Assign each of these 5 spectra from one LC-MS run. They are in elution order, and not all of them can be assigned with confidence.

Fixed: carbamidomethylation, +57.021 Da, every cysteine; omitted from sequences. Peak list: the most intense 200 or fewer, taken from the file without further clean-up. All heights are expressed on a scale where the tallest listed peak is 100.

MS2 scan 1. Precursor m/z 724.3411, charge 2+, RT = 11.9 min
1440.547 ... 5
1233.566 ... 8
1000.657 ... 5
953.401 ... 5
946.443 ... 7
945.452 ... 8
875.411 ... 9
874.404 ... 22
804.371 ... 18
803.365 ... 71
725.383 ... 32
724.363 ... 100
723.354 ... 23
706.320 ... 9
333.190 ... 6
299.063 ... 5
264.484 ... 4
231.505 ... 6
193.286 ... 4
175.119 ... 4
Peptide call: LTSSNAAPSSAGNDR
P(correct): 0.90
Close rivals: nothing close
Mods: none
Formula: C56H94N20O25
Monoisotopic mass: 1446.6699 Da
Measured neutral mass: 1446.668 Da
Order not fixed by the main ion series: L1-T2, S3-N5, S9-D14
What each peak is: [(803.365, "y8"), (874.404, "y9"), (804.371, "y8 isotope"), (875.411, "y9 isotope"), (706.320, "y7"), (945.452, "y10"), (1233.566, "y13"), (175.119, "y1")]

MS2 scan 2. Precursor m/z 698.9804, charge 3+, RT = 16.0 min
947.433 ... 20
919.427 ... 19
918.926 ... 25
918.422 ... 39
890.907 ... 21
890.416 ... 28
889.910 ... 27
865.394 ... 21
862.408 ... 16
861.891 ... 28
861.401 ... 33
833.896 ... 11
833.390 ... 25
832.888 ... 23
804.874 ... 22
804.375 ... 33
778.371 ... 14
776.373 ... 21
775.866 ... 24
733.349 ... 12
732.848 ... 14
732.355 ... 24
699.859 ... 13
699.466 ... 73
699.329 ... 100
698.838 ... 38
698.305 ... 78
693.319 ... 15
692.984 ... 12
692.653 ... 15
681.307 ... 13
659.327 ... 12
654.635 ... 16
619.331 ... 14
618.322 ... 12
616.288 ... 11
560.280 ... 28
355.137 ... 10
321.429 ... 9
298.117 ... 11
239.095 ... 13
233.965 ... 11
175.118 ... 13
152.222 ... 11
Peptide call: not identified
Measured neutral mass: 2093.919 Da

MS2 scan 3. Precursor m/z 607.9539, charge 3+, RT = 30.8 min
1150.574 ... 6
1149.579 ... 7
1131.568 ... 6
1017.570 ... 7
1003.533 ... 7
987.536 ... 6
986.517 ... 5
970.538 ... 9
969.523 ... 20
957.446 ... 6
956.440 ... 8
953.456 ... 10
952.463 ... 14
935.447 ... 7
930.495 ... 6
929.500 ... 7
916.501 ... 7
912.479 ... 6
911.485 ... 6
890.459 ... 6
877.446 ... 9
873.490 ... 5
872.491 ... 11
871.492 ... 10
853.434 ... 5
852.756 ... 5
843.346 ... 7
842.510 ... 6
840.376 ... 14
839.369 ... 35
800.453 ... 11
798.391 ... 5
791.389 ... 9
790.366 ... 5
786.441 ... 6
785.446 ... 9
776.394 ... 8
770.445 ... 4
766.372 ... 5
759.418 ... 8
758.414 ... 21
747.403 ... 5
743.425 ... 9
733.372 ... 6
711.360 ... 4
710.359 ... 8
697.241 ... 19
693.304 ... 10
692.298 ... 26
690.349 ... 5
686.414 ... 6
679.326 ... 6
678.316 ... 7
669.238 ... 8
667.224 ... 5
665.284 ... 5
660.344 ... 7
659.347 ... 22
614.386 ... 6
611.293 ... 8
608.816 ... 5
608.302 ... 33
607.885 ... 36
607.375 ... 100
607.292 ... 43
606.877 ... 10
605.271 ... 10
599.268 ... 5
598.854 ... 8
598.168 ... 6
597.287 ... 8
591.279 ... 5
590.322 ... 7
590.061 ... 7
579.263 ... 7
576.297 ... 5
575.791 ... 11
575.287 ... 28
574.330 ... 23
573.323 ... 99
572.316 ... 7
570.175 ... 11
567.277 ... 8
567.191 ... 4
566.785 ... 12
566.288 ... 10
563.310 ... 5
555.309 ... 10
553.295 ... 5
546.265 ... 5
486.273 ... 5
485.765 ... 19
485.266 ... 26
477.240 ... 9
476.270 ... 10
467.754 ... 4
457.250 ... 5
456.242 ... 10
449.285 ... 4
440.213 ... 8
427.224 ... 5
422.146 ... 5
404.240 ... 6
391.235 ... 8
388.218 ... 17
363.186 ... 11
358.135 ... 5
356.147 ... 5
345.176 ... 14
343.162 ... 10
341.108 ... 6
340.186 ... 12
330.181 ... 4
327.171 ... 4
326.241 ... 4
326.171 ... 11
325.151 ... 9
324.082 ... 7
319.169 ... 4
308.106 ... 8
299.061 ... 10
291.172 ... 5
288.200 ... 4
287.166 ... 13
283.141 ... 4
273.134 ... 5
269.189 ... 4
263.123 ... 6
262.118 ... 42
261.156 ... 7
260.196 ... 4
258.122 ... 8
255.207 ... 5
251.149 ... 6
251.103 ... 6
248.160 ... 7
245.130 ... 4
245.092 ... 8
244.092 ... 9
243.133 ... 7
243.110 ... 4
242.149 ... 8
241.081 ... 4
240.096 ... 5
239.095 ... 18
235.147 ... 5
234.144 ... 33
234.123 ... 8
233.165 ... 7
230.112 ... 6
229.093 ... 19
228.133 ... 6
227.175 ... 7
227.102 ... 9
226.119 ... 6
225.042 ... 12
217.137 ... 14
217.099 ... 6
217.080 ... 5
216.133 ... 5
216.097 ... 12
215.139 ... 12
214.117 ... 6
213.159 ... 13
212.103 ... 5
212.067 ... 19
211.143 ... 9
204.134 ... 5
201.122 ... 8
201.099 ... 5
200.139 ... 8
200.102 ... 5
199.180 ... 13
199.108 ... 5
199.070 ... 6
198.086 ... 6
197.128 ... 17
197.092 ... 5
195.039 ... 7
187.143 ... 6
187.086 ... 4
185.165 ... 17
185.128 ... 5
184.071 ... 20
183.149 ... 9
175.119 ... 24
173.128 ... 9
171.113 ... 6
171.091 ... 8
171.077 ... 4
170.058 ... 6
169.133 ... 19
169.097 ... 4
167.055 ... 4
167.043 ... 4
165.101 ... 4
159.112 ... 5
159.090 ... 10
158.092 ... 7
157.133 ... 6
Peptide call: no confident match
Measured neutral mass: 1820.840 Da

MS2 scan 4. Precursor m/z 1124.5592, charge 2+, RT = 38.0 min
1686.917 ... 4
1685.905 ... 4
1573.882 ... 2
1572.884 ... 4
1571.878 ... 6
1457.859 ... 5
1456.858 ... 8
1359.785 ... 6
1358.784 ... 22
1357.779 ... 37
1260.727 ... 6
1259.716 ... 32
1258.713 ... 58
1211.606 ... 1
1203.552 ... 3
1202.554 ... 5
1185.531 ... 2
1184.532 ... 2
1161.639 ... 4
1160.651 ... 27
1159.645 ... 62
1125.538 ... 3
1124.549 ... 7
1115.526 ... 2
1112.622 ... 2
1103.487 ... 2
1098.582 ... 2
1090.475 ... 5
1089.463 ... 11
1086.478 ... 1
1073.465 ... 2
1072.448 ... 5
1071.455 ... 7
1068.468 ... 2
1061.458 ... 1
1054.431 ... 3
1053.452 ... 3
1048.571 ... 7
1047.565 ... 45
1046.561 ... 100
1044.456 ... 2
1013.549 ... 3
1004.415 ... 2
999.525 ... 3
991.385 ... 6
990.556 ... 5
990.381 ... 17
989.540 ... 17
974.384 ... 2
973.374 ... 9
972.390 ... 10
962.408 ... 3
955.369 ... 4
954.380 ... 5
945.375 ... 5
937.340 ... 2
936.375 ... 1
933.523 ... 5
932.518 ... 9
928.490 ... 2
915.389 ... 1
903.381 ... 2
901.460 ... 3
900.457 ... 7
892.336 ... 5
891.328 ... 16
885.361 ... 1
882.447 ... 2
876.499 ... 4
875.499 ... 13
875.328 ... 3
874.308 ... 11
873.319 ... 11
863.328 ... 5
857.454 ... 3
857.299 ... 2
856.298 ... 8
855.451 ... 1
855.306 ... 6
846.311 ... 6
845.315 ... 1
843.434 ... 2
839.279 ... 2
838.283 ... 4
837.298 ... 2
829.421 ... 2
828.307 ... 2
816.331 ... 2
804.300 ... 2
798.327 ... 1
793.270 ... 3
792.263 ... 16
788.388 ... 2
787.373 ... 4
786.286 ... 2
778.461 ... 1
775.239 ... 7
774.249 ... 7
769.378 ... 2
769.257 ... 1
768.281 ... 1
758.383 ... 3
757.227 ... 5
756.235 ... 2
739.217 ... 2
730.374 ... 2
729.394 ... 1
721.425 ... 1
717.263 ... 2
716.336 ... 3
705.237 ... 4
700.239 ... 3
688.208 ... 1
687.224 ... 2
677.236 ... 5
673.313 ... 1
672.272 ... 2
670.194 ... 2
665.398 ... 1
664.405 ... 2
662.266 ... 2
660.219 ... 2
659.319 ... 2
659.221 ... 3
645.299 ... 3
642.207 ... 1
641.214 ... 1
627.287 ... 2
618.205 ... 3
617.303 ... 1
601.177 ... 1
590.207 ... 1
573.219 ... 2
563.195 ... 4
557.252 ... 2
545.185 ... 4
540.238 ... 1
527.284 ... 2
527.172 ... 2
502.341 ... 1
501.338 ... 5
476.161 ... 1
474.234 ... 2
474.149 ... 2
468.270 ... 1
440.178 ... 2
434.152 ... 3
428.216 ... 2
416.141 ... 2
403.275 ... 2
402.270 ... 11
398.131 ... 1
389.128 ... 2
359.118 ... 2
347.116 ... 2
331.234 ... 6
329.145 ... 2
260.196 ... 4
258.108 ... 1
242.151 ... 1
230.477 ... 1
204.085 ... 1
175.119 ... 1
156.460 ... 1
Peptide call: no reliable match
Measured neutral mass: 2247.104 Da

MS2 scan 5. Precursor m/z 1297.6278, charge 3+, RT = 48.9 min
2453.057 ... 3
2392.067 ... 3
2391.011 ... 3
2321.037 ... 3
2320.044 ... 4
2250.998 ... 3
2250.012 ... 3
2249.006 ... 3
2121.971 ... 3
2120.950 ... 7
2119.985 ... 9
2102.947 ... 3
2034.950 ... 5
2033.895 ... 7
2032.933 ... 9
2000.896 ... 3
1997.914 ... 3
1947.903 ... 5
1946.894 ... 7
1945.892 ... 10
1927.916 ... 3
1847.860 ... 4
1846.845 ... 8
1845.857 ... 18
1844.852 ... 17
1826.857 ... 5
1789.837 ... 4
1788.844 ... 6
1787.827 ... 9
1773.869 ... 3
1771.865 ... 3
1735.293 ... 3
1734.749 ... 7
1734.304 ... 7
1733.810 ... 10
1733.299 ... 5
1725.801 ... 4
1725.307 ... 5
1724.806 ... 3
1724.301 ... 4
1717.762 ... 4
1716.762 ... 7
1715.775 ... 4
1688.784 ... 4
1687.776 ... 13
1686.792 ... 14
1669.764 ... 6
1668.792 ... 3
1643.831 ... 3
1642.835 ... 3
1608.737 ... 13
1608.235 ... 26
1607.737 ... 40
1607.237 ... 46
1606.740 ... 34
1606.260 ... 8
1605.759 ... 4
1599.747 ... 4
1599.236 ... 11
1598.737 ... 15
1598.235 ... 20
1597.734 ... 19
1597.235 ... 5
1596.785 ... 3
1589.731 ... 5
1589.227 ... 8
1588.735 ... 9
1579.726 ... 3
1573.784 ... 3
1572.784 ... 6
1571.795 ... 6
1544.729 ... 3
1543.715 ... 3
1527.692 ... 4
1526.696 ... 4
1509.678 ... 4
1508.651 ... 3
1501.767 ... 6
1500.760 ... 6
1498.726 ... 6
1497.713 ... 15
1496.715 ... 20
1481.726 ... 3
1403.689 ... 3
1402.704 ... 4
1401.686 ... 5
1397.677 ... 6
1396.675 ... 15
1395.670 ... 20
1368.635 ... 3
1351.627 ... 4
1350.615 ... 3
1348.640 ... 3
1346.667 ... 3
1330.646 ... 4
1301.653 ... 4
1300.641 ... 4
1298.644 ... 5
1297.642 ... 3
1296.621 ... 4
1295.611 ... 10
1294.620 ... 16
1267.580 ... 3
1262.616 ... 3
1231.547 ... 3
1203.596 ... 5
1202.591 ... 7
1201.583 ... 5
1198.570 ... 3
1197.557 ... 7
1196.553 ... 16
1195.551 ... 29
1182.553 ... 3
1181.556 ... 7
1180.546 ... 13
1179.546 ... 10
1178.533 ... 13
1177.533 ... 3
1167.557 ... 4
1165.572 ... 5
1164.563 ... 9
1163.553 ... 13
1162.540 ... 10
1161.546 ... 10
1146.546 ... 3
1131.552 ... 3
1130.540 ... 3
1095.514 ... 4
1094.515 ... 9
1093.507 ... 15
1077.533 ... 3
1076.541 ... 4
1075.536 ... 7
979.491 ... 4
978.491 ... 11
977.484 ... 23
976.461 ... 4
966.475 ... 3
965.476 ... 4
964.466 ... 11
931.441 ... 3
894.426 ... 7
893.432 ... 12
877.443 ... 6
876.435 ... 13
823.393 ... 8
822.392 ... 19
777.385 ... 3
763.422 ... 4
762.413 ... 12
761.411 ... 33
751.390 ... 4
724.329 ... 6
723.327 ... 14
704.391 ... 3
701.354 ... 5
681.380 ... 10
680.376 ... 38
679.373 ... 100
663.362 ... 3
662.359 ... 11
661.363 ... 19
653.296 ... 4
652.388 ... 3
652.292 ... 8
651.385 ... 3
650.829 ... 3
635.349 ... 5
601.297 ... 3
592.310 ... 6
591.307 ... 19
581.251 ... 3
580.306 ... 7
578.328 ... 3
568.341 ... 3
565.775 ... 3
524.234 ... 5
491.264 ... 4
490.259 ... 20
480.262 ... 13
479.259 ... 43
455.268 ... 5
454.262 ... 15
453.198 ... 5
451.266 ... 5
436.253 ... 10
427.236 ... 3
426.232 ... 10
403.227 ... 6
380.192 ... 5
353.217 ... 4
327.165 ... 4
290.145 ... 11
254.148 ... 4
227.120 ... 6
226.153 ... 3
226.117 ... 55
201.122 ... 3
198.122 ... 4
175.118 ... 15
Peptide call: no peptide assigned
Measured neutral mass: 3889.862 Da

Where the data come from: Species: Nicotiana benthamiana. Sample details: material: leaf; treatment: biotin labelling; time: 2 h; extract: streptavidin enrichment of biotinylated proteins. The proteins underwent trypsin digestion. MS instrument: Q Exactive | fragmentation: HCD.